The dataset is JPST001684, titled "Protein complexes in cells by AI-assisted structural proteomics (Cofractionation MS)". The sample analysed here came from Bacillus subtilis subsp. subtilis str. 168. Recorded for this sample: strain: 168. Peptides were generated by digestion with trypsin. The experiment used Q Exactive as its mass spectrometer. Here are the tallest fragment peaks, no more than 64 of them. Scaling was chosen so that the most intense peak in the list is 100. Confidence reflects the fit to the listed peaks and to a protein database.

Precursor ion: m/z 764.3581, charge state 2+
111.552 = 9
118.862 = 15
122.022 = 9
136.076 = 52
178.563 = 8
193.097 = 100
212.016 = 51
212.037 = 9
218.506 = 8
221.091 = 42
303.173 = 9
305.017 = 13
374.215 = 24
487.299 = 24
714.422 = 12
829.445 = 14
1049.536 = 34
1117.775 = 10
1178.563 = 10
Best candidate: GYEEGYDQVIAQR (0.99)
Modified residues: none
Calculated mass: 1526.7001 Da
Error: +1.0 ppm
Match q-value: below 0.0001
Protein: Putative glycosyltransferase CsbB (csbB, Q45539)
Species: Bacillus subtilis
Neutral mass: 1526.702 Da
Order not shown by the fragments: G1-Y2, G5-Y6, Q8-V9, Q12-R13
Assignments:
136.076 → imm. Y
193.097 → a2
221.091 → b2
303.173 → y2
374.215 → y3
487.299 → y4
714.422 → y6
829.445 → y7
1049.536 → y9
1178.563 → y10